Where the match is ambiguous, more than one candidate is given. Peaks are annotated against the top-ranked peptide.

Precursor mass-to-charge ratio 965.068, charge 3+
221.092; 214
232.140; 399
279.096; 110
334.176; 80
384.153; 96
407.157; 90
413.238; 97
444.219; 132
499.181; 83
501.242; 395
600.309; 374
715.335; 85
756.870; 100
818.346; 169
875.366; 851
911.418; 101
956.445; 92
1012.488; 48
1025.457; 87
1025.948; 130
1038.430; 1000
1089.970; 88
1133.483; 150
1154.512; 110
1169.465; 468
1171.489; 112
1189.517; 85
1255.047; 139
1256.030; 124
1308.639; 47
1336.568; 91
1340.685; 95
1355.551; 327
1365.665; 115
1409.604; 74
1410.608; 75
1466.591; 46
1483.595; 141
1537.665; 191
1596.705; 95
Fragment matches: 221.09 = b(2), 232.14 = y(2), 384.15 = b(3), 444.22 = y(4), 501.24 = y(5), 600.31 = y(6), 715.34 = y(7), 875.37 = y(8)
Putative peptide: GYYNQSEAGSHTIQMMYGC[Carbamidomethyl]DVGPDGR 0.80 or GYYNQSEAGSHTIQMMGYC[Carbamidomethyl]DVGPDGR 0.10
Two adjacent residues could be the other way round.
Neutral mass: 2892.182 Da

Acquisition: This one is from Homo sapiens. Sample details: material: lung tissue; clinical group: lung adenocarcinoma tumor; method: nanoLC-MS/MS, Q Exactive Plus, data-dependent, label-free. Fragmentation was carried out by HCD.